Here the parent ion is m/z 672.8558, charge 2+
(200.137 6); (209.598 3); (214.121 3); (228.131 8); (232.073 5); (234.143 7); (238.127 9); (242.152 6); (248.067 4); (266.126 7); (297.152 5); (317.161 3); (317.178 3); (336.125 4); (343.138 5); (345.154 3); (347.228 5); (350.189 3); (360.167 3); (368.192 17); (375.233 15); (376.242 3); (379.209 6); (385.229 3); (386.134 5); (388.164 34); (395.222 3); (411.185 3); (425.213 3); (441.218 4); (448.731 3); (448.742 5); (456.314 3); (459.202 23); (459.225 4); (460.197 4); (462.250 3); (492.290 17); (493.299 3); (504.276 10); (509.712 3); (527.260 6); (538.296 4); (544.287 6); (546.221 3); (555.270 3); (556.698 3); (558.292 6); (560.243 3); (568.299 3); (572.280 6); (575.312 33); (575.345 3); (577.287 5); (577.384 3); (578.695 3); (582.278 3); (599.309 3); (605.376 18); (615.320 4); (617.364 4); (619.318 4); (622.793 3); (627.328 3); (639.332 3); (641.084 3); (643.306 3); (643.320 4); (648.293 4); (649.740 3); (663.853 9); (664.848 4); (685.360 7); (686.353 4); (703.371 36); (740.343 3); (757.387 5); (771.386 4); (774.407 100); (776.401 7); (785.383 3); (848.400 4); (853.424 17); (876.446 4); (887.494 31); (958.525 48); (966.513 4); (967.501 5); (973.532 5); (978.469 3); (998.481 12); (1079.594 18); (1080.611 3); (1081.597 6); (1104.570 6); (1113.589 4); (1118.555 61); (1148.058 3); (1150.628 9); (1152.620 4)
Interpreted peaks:
mz,ion
234.143,y2
238.127,a2
266.126,b2
347.228,y3
379.209,b3
462.250,y4
492.290,b4
577.287,y5
605.376,b5
663.853,prec-H2O²⁺
740.343,y6
853.424,y7
966.513,y8
998.481,b8
1079.594,y9
1150.628,y10
Possible identities:
1) (+57.02)-HALIIYDDLSK: 0.70
2) H(+57.02)ALIIYDDLSK: 0.20
These differ only in where the modification sits.
Neutral mass: 1343.697 Da

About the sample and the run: The sample material stems from Homo sapiens. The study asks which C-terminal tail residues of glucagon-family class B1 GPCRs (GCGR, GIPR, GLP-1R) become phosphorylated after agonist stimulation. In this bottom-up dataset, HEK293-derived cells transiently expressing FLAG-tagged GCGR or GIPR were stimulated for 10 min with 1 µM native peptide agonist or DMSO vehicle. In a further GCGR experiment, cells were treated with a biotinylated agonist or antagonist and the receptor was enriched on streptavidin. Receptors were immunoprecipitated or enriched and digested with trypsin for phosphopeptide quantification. Recorded for this sample: strain: FreeStyle 293-F; material: cells; treatment: vehicle (DMSO); time: 10 min. Digestion protease: trypsin.